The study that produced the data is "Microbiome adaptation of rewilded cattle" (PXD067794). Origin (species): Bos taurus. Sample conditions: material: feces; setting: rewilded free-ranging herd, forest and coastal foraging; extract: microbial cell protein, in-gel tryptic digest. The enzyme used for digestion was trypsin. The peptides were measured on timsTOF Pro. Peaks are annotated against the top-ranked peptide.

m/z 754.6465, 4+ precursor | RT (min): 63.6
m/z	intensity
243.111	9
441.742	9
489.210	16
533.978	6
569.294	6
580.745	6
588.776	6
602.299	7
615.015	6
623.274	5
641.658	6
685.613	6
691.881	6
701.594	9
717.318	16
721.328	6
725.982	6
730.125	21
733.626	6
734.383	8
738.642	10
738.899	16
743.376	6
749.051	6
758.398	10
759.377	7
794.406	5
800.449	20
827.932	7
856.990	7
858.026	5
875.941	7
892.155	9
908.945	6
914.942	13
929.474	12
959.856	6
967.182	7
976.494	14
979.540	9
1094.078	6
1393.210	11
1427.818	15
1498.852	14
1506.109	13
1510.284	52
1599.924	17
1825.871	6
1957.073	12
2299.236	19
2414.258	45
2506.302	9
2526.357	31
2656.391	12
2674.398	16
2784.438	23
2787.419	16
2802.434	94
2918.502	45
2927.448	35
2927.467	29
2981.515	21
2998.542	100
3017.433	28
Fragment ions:
1427.818: y12
1498.852: y13 +A
1599.924: y14 +T
800.449: y14(2+)
533.978: y14(3+)
856.990: y15(2+) +I
1957.073: y17 +DE
2299.236: y20 +LTQ
2414.258: y21 +D
2674.398: y23 +M(+15.99)L
2802.434: y24 +Q
489.210: b4
602.299: b5 +L
717.318: b6 +D
2656.391: y23-H2O
2784.438: y24-H2O
1393.210: y24-NH3(2+)
738.642: prec-CH4SO(4+)
738.899: prec-CH4SO(4+) iso1
Proposed peptide: VNQM(+15.99)LDLTQDEITATEKLNLPFGRPR
Match probability: 90%
PTMs: oxidation on M4 | Formula: C130H215N37O43S | Error: +2.4 ppm | Matched intensity: 37% | Protein: Ectonucleotide pyrophosphatase/phosphodiesterase family member 3 (ENPP3, P15396) | Residues: 588-613 | Neutral mass: 3014.557 Da